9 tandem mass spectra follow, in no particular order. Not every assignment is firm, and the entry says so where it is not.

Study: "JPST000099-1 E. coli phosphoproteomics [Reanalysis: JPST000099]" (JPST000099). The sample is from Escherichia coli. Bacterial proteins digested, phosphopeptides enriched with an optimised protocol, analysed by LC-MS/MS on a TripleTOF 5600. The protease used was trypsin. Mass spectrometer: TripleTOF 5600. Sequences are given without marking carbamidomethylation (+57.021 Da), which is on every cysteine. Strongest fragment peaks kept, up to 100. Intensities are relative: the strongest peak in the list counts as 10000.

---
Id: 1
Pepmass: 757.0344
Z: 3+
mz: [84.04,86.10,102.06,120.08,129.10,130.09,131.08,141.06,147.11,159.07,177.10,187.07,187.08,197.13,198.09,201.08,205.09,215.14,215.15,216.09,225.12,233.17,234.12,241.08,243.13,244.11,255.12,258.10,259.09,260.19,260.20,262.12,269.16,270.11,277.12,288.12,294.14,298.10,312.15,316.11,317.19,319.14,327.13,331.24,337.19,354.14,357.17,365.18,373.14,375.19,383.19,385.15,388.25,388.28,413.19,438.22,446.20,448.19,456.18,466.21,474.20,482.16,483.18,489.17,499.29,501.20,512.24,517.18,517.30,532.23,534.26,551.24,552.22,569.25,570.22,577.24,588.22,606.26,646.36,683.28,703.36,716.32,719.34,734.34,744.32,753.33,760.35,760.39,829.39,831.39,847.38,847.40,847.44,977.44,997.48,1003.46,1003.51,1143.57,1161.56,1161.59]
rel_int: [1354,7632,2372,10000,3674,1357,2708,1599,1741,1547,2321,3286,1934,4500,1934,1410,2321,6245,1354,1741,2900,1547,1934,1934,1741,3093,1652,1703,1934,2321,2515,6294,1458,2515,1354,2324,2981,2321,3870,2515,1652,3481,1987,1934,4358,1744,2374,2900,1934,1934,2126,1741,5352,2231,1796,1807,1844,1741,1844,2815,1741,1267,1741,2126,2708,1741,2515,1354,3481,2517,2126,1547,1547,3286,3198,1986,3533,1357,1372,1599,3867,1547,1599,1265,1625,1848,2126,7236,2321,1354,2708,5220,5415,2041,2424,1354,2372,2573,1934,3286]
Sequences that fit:
#1 ELSAEGFNFIGTGVSGGEEGALK (confidence 90%)
Bonds covered: 10 of 22 | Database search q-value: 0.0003 | Observed mass: 2268.081 Da | Order not shown by the fragments: E1-F7, N8-I10, G11-T12, G13-S15, G17-E18
Peak labels: {"84.04": "Imm-E-18", "86.10": "Imm-L/I", "102.06": "a1", "120.08": "Imm-F", "129.10": "y1-18", "130.09": "y1-17", "147.11": "y1", "215.14": "a2", "225.12": "b2-18", "260.19": "y2", "270.11": "internal-SAE-18", "288.12": "internal-SAE", "298.10": "internal-GEE-18", "312.15": "b3-18", "316.11": "internal-GEE", "319.14": "internal-GFN", "331.24": "y3", "373.14": "internal-GGEE", "383.19": "b4-18", "388.25": "y4", "499.29": "y5-18", "512.24": "b5-18", "517.30": "y5", "569.25": "b6-18", "703.36": "y7", "716.32": "b7-18", "734.34": "b7", "760.39": "y8", "829.39": "y9-18", "977.44": "b9-18", "1003.51": "y11", "1143.57": "y13-18", "1161.56": "y13"}

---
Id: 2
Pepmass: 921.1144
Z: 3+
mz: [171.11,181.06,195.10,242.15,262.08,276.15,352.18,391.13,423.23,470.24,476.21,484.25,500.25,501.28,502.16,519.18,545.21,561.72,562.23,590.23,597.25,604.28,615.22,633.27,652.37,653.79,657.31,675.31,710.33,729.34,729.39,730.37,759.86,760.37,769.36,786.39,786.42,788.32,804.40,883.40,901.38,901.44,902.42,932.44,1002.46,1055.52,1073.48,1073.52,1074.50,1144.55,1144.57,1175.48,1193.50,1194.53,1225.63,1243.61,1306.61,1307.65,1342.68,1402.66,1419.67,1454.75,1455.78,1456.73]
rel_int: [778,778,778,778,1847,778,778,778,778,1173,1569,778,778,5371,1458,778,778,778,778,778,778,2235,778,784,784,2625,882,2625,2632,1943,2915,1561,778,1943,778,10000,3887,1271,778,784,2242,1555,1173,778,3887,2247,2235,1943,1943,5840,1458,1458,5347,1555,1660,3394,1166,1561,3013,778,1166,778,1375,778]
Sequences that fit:
#1 NM[+15.9949]ITGAAQM[+15.9949]DGAILVVAATDGPMPQTR (confidence 99%)
Bonds covered: 13 of 26 | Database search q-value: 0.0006 | Observed mass: 2760.321 Da | Order not shown by the fragments: N1-M2, I3-T4, G5-A6, Q8-A12, T19-D20, G21-M23, P24-R27
Peak labels: {"171.11": "internal-VA", "262.08": "b2", "391.13": "internal-QM[+15.9949]D", "476.21": "b4", "484.25": "y4-17", "501.28": "y4", "604.28": "b6", "657.31": "b7-18", "675.31": "b7", "769.36": "y7-17", "786.39": "y7", "883.40": "y8-18", "1002.46": "y9", "1073.52": "y10", "1144.55": "y11", "1175.48": "b12-18", "1193.50": "b12", "1243.61": "y12", "1342.68": "y13", "1419.67": "b14", "1455.78": "y14"}

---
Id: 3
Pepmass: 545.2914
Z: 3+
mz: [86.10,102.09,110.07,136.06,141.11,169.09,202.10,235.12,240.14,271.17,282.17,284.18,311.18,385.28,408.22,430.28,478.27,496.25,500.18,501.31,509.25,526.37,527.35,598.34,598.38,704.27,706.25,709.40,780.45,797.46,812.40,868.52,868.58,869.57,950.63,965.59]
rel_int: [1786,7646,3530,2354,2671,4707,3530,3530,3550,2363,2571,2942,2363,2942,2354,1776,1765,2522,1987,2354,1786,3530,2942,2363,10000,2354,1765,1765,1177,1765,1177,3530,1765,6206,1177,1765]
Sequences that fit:
#1 ESAPAAAAPAAQPALAAR (confidence 60%)
Observed mass: 1632.852 Da
Peak labels: {"430.28": "y4", "501.31": "y5", "709.40": "y16^2", "797.46": "y8"}

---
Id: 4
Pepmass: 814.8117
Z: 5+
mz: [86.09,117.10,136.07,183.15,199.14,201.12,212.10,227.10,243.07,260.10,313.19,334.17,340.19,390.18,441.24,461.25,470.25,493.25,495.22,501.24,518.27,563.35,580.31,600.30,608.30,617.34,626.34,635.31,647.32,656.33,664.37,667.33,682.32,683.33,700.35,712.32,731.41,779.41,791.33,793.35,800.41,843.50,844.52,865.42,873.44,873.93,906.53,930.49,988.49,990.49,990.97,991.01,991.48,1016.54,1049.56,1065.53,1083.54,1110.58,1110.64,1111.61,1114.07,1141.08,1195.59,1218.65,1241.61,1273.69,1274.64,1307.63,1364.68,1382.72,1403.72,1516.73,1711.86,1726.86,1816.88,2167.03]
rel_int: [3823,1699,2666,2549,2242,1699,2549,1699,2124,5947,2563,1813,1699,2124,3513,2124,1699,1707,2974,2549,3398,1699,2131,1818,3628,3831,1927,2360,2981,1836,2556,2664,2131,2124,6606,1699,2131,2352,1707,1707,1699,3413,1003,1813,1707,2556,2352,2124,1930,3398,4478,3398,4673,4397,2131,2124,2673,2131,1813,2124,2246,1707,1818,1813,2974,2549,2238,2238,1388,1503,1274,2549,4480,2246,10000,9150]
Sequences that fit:
#1 VCPIETPEGPNIGLINSLSVYAQTNEYGFLETPYRK (confidence 90%)
Bonds covered: 11 of 35 | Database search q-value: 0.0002 | Observed mass: 4069.022 Da | Order not shown by the fragments: V1-C2, P3-I4, E5-T6, P7-I12, G13-L18, S19-V20, Q23-T24, N25-Y27, G28-E31, T32-K36
Peak labels: {"86.09": "Imm-L/I", "260.10": "b2", "340.19": "internal-PIE", "470.25": "b4", "664.37": "y5", "667.33": "internal-PIETPE", "682.32": "b6-18", "700.35": "b6", "873.44": "y14^2", "873.93": "y14^2 M+1", "990.49": "y16^2", "1083.54": "y18^2", "1110.58": "y9", "1307.63": "b12", "1516.73": "y12", "1816.88": "y15"}

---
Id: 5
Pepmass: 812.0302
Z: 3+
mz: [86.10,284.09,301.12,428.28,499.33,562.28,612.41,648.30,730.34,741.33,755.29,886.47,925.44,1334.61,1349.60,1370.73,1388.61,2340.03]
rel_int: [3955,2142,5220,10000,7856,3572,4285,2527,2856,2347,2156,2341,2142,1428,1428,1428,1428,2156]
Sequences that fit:
#1 YAGQDIVSNAS[+79.9663]CTTNCLAPLAK (confidence 40%)
#2 YAGQDIVSNASCT[+79.9663]TNCLAPLAK (confidence 20%)
#3 YAGQDIVS[+79.9663]NASCTTNCLAPLAK (confidence 20%)
#4 YAGQDIVSNASCTT[+79.9663]NCLAPLAK (confidence 15%)
Positional isomers that this scan does not fully resolve.
Observed mass: 2433.069 Da
Peak labels (best match): {"86.10": "Imm-L/I", "301.12": "internal-GQD", "428.28": "y4", "499.33": "y5", "612.41": "y6", "648.30": "b6", "730.34": "b7-17", "886.47": "y8", "1349.60": "b13-98"}

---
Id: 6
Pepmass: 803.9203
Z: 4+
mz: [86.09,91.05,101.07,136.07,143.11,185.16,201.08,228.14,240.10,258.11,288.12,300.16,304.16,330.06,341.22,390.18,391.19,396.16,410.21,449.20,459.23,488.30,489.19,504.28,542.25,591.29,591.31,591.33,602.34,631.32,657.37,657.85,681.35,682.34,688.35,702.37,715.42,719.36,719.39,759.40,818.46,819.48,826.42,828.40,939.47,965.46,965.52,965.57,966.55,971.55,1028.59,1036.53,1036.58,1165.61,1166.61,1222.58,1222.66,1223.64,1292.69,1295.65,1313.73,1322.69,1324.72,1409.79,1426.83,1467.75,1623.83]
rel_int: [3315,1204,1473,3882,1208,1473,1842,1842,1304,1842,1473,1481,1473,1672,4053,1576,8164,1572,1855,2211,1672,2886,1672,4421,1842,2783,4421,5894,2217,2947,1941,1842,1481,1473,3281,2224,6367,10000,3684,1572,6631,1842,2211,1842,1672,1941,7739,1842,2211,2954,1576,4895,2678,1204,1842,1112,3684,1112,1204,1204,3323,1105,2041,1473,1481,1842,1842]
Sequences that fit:
#1 LVQFNIQQGIDGLYVGGSTGEAFVQSLSER (confidence 90%)
Bonds covered: 15 of 29 | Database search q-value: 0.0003 | Observed mass: 3211.652 Da | Order not shown by the fragments: L1-Q3, G9-Y14, V15-G20, E29-R30
Peak labels: {"185.16": "a2", "258.11": "internal-GEA", "288.12": "internal-TGE", "304.16": "y2", "341.22": "b3", "391.19": "y3", "449.20": "internal-DGLY", "488.30": "b4", "504.28": "y4", "591.31": "y5", "602.34": "b5", "715.42": "b6", "719.36": "y6", "818.46": "y7", "965.52": "y8", "971.55": "b8", "1036.53": "y9", "1165.61": "y10", "1623.83": "y16"}

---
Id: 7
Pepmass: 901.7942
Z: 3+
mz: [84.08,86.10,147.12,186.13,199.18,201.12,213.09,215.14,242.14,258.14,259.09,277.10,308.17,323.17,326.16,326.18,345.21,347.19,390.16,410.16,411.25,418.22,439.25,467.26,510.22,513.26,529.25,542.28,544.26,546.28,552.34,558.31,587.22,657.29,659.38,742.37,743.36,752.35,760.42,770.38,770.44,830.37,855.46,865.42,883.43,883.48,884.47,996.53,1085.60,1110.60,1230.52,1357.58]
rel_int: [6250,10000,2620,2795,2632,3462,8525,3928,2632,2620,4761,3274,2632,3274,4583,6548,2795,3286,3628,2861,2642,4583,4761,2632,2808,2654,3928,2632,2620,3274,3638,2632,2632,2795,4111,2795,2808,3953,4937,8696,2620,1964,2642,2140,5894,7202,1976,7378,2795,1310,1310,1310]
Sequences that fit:
#1 DSGGKPDIILIATGSEM[+15.9949]EITLQAAEK (confidence 90%)
Bonds covered: 8 of 25 | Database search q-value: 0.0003 | Observed mass: 2702.361 Da | Order not shown by the fragments: D1-D7, I11-I19, A24-K26
Peak labels: {"84.08": "Imm-K-17", "86.10": "Imm-L/I", "258.14": "y2-18", "347.19": "y3", "418.22": "y4", "546.28": "y5", "552.34": "internal-PDIIL", "657.29": "b7", "659.38": "y6", "742.37": "a8", "752.35": "b8-18", "760.42": "y7", "770.38": "b8", "996.53": "b10"}

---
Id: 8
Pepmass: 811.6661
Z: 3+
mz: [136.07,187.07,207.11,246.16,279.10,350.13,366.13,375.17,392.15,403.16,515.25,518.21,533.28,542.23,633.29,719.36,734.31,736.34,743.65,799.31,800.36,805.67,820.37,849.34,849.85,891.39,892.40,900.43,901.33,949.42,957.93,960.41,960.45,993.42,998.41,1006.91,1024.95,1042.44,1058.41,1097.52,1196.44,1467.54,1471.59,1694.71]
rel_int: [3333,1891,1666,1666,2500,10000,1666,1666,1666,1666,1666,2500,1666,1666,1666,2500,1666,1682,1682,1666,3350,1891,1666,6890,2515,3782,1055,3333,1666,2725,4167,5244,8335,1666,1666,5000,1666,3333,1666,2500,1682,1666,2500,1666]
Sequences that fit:
#1 ADYADSLTENGTHGS[+79.9663]DSVESAAR (confidence 95%)
Bonds covered: 11 of 22 | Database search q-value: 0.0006 | Observed mass: 2431.976 Da | Order not shown by the fragments: A1-D2, S6-L7, T8-E9, N10-H13, G14-D16, E19-A21, A22-R23
Peak labels: {"136.07": "Imm-Y", "187.07": "b2", "246.16": "y2", "279.10": "internal-DY", "350.13": "b3", "403.16": "b4-18", "515.25": "y5-18", "533.28": "y5", "719.36": "y7", "734.31": "y14^2", "800.36": "y16-98^2", "805.67": "prec-18^3", "849.34": "y16^2", "901.33": "b17^2", "949.42": "y18^2", "957.93": "y19-98^2", "960.45": "y10-98", "998.41": "y19-17^2", "1006.91": "y19^2", "1042.44": "y20^2", "1058.41": "y10"}

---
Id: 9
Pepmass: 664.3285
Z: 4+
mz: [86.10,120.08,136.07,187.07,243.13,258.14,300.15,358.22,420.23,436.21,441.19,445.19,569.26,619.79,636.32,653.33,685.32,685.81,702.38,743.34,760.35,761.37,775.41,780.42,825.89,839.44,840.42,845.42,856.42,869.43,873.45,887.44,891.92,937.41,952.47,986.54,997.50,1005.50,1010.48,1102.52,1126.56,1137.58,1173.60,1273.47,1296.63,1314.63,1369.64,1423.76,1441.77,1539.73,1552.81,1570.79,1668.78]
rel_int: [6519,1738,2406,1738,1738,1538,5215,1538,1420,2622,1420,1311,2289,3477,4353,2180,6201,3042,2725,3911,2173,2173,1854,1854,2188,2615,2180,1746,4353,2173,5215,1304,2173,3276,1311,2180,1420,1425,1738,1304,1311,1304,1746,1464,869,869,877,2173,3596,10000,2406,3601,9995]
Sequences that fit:
#1 VINDNFGIIEGLMTTVHATTAT[+79.9663]QK (confidence 55%)
#2 VINDNFGIIEGLMTTVHAT[+79.9663]TATQK (confidence 15%)
#3 VINDNFGIIEGLMTTVHATT[+79.9663]ATQK (confidence 15%)
Positional isomers that this scan does not fully resolve.
Observed mass: 2653.285 Da
Peak labels (best match): {"86.10": "Imm-L/I", "120.08": "Imm-F", "300.15": "internal-IEG", "619.79": "y11^2", "636.32": "y12-98^2", "685.32": "y12^2", "702.38": "y7-98", "743.34": "b7-17", "760.35": "b7", "761.37": "y14-18^2", "825.89": "y15-18^2", "839.44": "y8-98", "856.42": "b8-17", "873.45": "b8", "937.41": "y8", "986.54": "b9", "1005.50": "b19-17^2", "1369.64": "y12", "1441.77": "y14-98", "1539.73": "y14", "1570.79": "y15-98", "1668.78": "y15"}